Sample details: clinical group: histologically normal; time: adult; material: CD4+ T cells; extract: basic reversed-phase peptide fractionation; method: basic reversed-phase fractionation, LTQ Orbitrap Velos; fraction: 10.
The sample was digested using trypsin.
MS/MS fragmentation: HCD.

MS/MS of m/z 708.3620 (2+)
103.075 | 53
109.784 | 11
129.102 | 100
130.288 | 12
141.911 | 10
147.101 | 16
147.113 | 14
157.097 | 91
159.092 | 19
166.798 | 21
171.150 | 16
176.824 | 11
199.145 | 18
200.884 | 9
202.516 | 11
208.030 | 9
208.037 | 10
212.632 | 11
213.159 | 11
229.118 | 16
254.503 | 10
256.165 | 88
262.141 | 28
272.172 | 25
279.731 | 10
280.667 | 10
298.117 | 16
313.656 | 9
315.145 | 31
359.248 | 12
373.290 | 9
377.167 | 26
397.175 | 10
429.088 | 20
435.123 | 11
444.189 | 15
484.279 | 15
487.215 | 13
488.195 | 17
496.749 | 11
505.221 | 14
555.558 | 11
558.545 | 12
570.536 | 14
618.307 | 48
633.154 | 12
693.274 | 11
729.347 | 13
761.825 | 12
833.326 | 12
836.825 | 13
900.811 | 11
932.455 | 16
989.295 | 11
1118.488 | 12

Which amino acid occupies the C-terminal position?
Lysine (K).

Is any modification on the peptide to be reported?
Yes, this peptide carries carbamylation on the N-terminus.

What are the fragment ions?
y(1) at 147.11, y(2) at 262.14, y(3) at 377.17, y(4) at 505.22, y(5) at 618.31, y(7) at 932.46, b(1) at 157.10, b(2) at 256.17, b(4) at 484.28, y(4)-18 at 487.22, y(4)-17 at 488.20, y(6)-17 at 729.35, a(1) at 129.10, int. VV-28 at 171.15, int. VV at 199.15, int. VE at 229.12, int. WQ at 315.15, int. EWQ at 444.19, immonium W at 159.09

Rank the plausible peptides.
[Carbamyl]-LVVEWQLQDDK - 99%

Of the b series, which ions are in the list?
b1, b2 and b4.

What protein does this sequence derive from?
NPC intracellular cholesterol transporter 2 (NPC2, P61916), residues 124 to 134.

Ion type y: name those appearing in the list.
y1, y2, y3, y4, y5 and y7.

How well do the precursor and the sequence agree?
With a calculated m/z of 708.3619, the error comes to +0.1 ppm.